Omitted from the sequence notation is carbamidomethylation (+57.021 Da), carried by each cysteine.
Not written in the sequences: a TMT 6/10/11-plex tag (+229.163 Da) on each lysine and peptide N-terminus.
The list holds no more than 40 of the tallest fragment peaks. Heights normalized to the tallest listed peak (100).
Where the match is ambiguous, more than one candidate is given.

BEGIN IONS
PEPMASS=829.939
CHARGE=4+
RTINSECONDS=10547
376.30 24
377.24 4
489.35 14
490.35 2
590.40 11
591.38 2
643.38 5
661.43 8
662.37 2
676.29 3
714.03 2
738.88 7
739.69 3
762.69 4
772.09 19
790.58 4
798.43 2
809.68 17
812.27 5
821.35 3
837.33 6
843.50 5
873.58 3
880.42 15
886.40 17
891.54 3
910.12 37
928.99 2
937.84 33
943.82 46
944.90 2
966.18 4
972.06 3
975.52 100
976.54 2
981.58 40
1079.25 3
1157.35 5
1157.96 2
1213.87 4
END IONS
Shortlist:
#1 M[Oxidation]STGPDIHHFIMGSEGTLGVITEATIK | 0.60
#2 MSTGPDIHHFIM[Oxidation]GSEGTLGVITEATIK | 0.35
Taxon: Homo sapiens
Observed mass: 3315.727 Da
Fragment annotation (top candidate): 376.30 y1 | 377.24 b1 | 489.35 y2 | 490.35 y2 13C | 590.40 y3 | 591.38 y3 13C | 643.38 y4-H2O | 661.43 y4 | 662.37 y4 13C | 772.09 y13-H2O++ or b20+++ | 790.58 y5 | 809.68 b21+++ | 873.58 y6-H2O | 880.42 b23-H2O+++ | 886.40 b23+++ | 891.54 y6 | 910.12 b24+++ | 943.82 b25+++ or b15++ | 966.18 y17-H2O++ | 972.06 b16++ | 975.52 y17++ | 1079.25 b18++

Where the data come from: The sample material stems from Homo sapiens. Digestion: trypsin. For these measurements the instrument was Orbitrap Fusion Lumos and fragmentation was done by CID. Fragment m/z values are accurate only to about 0.5.